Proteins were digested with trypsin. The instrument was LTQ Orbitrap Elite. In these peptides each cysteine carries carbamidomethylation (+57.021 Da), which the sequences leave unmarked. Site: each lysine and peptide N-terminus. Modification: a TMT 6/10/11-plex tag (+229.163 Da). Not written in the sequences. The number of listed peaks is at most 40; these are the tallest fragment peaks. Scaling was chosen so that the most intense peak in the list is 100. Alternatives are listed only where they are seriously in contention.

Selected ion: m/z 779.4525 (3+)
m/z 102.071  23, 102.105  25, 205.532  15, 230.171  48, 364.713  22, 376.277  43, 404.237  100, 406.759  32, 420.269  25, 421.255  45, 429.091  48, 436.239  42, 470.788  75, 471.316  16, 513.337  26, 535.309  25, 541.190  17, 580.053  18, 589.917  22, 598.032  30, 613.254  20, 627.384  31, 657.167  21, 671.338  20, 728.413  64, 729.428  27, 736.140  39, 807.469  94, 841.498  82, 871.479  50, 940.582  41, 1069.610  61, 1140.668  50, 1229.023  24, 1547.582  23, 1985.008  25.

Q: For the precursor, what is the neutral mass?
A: 2335.336 Da; that is (m/z − 1.00728) times 3.

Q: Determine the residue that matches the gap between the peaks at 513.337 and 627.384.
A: The observed gap, 114.047, agrees with the residue mass of asparagine (N), 114.043.

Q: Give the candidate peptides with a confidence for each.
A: QIQELVEAIVLPM[+15.9949]NHK (high, 99%)

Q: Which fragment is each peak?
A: 230.171 [intact tag] | 376.277 [y1] | 404.237 [y5-CH4SO(2+)] | 436.239 [y5(2+)] | 471.316 [b2] | 513.337 [y2] | 627.384 [y3] | 728.413 [b4] | 807.469 [y5-CH4SO] | 841.498 [b5] | 871.479 [y5] | 940.582 [b6] | 1069.610 [b7] | 1140.668 [b8]

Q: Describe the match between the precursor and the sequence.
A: Error in ppm: +0.7 (calculated m/z 779.4519).

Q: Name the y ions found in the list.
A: y1, y2, y3 and y5.